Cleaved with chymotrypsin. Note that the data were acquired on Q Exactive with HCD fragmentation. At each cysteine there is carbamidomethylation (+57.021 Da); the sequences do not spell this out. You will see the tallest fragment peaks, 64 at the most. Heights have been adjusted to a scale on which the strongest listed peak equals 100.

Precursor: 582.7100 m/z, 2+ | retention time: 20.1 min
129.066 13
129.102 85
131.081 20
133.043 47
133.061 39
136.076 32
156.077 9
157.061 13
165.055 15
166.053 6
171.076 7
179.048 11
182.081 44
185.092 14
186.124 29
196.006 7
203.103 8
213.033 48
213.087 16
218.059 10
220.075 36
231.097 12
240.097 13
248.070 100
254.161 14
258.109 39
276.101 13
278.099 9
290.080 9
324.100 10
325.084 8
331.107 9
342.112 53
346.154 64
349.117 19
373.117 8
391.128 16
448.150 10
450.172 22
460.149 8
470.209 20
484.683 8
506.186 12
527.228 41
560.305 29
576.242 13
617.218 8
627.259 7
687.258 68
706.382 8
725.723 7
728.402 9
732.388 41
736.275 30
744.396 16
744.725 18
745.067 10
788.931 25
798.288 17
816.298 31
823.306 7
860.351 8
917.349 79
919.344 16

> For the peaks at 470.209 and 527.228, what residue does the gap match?
The distance between the peaks is 57.019, which fits the residue mass of glycine (G), 57.021.

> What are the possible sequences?
#1 SCTECGKCY (confidence 99%)

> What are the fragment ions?
248.07 = b2; 917.35 = y7; 687.26 = y5; 346.15 = CGK internal; 342.11 = y2; 133.04 = C(cam) immonium; 182.08 = y1; 527.23 = y4; 220.08 = a2; 136.08 = Y immonium; 816.30 = y6; 450.17 = y7-H2O++; 470.21 = y3; 349.12 = b3; 798.29 = y6-H2O; 391.13 = CTE internal; 506.19 = CGKC internal; 324.10 = y2-H2O; 448.15 = TECG internal; 331.11 = b3-H2O; 373.12 = CTE-H2O internal; 460.15 = b4-H2O; 823.31 = b7